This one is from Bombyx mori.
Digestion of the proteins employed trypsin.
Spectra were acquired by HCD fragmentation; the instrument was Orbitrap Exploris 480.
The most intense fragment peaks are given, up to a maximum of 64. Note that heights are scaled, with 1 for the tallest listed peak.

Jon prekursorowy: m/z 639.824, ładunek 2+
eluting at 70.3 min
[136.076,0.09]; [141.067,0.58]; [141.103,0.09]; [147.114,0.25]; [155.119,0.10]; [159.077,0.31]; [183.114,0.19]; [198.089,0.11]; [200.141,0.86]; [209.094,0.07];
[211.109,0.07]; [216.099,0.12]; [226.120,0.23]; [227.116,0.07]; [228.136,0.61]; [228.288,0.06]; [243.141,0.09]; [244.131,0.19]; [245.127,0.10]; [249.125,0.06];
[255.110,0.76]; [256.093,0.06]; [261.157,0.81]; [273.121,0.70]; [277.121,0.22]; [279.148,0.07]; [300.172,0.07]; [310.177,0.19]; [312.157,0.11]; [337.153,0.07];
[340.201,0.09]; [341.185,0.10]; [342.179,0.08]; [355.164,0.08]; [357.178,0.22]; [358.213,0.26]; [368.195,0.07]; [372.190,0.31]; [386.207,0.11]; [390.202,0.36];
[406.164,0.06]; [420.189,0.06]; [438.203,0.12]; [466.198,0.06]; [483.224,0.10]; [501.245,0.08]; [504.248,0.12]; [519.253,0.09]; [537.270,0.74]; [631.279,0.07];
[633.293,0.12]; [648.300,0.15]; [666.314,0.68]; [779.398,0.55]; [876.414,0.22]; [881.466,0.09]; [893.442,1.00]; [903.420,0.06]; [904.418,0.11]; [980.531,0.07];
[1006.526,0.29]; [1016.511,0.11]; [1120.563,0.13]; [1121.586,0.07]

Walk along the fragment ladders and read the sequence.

Converting the precursor at m/z 639.824 (2+) to neutral mass gives 1277.633 Da.

The y series goes from the C-terminus, and its starting value is water plus a proton (19.018):
y1 147.114: +128.096 = K
y2 261.157: +114.043 = N
y3 390.202: +129.045 = E
y4 537.270: +147.068 = F
y5 666.314: +129.044 = E
y6 779.398: +113.084 = L/I
y7 893.442: +114.044 = N
y8 1006.526: +113.084 = L/I
y9 1120.563: +114.037 = N
Step from the final y ion to the whole peptide (MH+): 158.08 = perhaps A + S, or G + T (order unknown)

In the b series, reading runs from the N-terminus and begins at a proton (1.007):
b2 159.077: +158.070 = perhaps A + S, or G + T (order unknown)
b3 273.121: +114.044 = N
b4 386.207: +113.086 = L/I

So far the sequence reads [158.070]NLNLEFENK, with masses in place of the unread parts. L = Leu or Ile.

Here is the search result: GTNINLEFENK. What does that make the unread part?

158.070 Da is GT, whose residues add up to 158.069.
Calculated mass 1277.625 Da; observed 1277.633 Da.

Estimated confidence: high
Assigned peaks: {"y1": 147.11, "y2": 261.16, "y3": 390.20, "y4": 537.27, "y5": 666.31, "y6": 779.40, "y7": 893.44, "y8": 1006.53, "y9": 1120.56, "b2": 159.08, "b3": 273.12, "b4": 386.21, "y2-NH3": 244.13, "y3-H2O": 372.19, "y5-H2O": 648.30, "y7-NH3": 876.41, "b2-H2O": 141.07, "b3-H2O": 255.11, "b3-NH3": 256.09, "b4-H2O": 368.20, "b5-NH3": 483.22, "a3": 245.13, "a4": 358.21, "int TN-H2O": 198.09, "int NI-CO": 200.14, "int TN": 216.10, "int NI": 228.14, "int EF-CO": 249.13, "int EF": 277.12, "int NIN": 342.18, "int NLE": 357.18, "int EFE": 406.16, "int NLEF": 504.25}